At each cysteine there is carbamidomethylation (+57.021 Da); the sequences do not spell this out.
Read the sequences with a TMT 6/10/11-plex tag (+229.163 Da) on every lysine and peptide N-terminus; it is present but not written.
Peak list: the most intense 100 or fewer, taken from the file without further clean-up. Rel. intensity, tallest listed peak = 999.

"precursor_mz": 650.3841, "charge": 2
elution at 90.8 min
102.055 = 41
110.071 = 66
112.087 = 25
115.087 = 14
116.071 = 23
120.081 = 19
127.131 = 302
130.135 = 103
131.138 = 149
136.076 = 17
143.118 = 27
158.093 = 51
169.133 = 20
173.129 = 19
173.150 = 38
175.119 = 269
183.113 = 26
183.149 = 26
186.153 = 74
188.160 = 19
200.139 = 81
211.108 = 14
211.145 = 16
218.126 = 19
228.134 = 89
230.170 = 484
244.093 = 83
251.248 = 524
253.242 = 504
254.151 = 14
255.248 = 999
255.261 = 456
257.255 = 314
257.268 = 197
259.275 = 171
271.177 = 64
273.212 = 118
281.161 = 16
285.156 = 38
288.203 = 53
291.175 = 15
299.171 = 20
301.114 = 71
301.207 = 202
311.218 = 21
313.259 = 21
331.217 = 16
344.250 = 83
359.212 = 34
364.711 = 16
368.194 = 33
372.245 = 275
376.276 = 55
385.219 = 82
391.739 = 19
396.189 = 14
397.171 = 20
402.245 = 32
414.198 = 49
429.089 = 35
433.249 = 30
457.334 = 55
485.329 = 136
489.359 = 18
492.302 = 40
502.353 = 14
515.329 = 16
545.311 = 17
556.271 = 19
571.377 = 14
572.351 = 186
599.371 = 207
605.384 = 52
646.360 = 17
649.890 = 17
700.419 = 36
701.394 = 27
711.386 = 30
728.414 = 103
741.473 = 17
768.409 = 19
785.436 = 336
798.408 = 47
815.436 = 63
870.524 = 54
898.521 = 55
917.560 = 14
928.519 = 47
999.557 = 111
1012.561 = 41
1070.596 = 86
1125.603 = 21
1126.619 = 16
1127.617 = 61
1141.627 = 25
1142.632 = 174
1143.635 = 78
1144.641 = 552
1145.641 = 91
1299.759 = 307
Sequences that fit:
  AAINEGINLR (prob. 0.99)
Theoretical neutral mass: 1298.7509 Da
Precursor error: +2.1 ppm
Share of listed intensity explained: 44%
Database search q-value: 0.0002
Neutral mass: 1298.754 Da
Order taken from the database: none
Annotated peaks:
102.055,imm. E
112.087,imm. R-NH3
127.131,reporter
130.135,reporter
131.138,reporter
158.093,y1-NH3
175.119,y1
230.170,cleaved tag
271.177,y2-NH3
273.212,a1
285.156,internal GIN
288.203,y2
299.171,internal AIN
301.114,internal NEG
301.207,b1
344.250,a2
372.245,b2
385.219,y3-NH3
402.245,y3
414.198,internal INEG
457.334,a3
485.329,b3
515.329,y4
571.377,a4
572.351,y5
599.371,b4
700.419,a5
701.394,y6
711.386,b5-NH3
728.414,b5
768.409,b6-NH3
785.436,b6
798.408,y7-NH3
815.436,y7
870.524,a7
898.521,b7
928.519,y8
999.557,y9
1012.561,b8
1299.759,prec

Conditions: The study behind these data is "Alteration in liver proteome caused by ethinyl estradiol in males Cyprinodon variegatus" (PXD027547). The sample material stems from Cyprinodon variegatus. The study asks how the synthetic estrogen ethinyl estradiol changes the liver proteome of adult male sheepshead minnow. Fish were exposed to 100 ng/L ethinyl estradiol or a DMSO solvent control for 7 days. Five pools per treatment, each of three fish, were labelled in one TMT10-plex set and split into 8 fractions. Sample conditions: run type: fraction series; material: liver; sex: male; TMT mix: 5 ethinyl estradiol 100 ng/L pools and 5 solvent control (DMSO) pools; time: 7 days exposure. The protease here was trypsin. Recorded on LTQ Orbitrap Elite.